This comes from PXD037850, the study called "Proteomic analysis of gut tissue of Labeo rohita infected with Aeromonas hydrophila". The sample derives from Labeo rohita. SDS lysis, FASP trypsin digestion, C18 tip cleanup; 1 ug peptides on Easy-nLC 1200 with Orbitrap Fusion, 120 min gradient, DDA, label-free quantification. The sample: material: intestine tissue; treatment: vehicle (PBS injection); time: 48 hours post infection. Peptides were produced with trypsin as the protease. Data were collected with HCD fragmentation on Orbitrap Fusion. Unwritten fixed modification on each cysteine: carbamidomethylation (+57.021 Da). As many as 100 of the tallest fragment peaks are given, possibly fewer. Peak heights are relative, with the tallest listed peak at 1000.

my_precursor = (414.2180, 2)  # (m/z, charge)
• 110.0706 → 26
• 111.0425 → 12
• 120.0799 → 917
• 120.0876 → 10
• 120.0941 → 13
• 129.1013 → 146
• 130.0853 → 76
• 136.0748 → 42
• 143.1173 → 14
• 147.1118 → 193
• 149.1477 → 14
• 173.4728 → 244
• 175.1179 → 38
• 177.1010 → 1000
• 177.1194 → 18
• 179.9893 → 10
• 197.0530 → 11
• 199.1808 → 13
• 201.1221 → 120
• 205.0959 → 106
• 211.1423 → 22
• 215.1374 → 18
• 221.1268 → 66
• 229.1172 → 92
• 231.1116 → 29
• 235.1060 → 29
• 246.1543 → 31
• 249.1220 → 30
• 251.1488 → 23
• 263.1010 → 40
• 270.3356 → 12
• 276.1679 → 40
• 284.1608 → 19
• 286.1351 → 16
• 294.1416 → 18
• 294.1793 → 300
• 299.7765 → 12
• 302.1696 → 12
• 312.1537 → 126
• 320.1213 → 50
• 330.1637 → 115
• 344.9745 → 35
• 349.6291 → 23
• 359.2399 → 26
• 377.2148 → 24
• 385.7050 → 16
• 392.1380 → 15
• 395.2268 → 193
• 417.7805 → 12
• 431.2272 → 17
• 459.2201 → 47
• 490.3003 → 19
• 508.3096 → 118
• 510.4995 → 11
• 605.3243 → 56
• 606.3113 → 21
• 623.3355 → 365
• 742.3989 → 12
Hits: {"GFDLTFK": "confident, 99%"}
Chemical formula: C40H58N8O11 | Cleavages seen: 6 of 6 | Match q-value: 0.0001 | Measured neutral mass: 826.421 Da
Peak assignments:
mz,ion
120.0799,imm(F)
129.1013,y1-H2O+
130.0853,y1-NH3+
147.1118,y1+
177.1010,a2+
201.1221,int. DL-CO
205.0959,b2+
215.1374,int. LT
221.1268,int. TF-CO
229.1172,int. DL
231.1116,int. TF-H2O
235.1060,int. FD-CO
249.1220,int. TF
263.1010,int. FD
276.1679,y2-H2O+
294.1793,y2+
312.1537,int. DLT-H2O
320.1213,b3+
330.1637,int. DLT
377.2148,y3-H2O+
385.7050,y6++
395.2268,y3+
490.3003,y4-H2O+
508.3096,y4+
605.3243,y5-H2O+
606.3113,y5-NH3+
623.3355,y5+